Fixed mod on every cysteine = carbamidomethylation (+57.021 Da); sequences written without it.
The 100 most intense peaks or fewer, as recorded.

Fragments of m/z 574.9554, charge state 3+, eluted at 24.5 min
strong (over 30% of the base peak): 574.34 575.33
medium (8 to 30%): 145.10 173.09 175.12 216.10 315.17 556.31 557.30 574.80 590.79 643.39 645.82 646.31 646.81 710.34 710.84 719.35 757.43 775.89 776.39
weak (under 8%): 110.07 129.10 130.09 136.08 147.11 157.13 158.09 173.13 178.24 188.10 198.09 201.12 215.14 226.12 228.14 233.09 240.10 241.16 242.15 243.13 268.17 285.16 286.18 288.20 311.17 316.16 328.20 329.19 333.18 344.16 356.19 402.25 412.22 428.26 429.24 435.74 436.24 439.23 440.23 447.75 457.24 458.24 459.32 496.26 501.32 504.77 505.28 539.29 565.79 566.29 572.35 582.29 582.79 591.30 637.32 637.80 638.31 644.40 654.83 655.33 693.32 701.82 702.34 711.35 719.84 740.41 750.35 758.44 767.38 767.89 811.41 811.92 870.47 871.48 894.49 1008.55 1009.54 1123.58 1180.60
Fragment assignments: 175.12 -> y(1) +R | 288.20 -> y(2) +L | 402.25 -> y(3) +N | 501.32 -> y(4) +V | 572.35 -> y(5) +A | 643.39 -> y(6) +A | 757.43 -> y(7) +N | 894.49 -> y(8) +H | 447.75 -> y(8)(2+) | 1008.55 -> y(9) +N | 504.77 -> y(9)(2+) | 590.79 -> y(11)(2+) +GD | 654.83 -> y(12)(2+) +Q | 719.35 -> y(13)(2+) +E | 775.89 -> y(14)(2+) +L | 811.41 -> y(15)(2+) +A | 173.09 -> b(2) +TA | 286.18 -> b(3) +L | 158.09 -> y(1)-NH3 | 740.41 -> y(7)-NH3 | 439.23 -> y(8)-NH3(2+) | 496.26 -> y(9)-NH3(2+) | 645.82 -> y(12)-H2O(2+) | 646.31 -> y(12)-NH3(2+) | 710.34 -> y(13)-H2O(2+) | 767.38 -> y(14)-NH3(2+) | 268.17 -> b(3)-H2O | 582.29 -> b(6)-H2O | 145.10 -> a(2) | 215.14 -> internal LE-CO | 228.14 -> internal NL | 242.15 -> internal AAV | 243.13 -> internal LE | 285.16 -> internal AVN | 356.19 -> internal NAAV | 110.07 -> H immonium | 505.28 -> y(9)(2+) M+1 | 591.30 -> y(11)(2+) M+1 | 644.40 -> y(6) M+1 | 646.81 -> y(12)-NH3(2+) M+1 | 655.33 -> y(12)(2+) M+1 | 710.84 -> y(13)-H2O(2+) M+1 | 711.35 -> y(13)-H2O(2+) M+2 | 719.84 -> y(13)(2+) M+1 | 758.44 -> y(7) M+1 | 776.39 -> y(14)(2+) M+1 | 811.92 -> y(15)(2+) M+1
Sequence: TALEQGDNHNAAVNLR, probability 0.99
Chemical formula: C70H115N25O26
Error: -0.1 ppm
Share of listed intensity explained: 46%
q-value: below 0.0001

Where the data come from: Sample origin: Moorella thermoacetica ATCC 39073. Sample conditions: strain: ATCC 39073. Cleavage enzyme: trypsin. Instrument and fragmentation method: Orbitrap Fusion Lumos, HCD.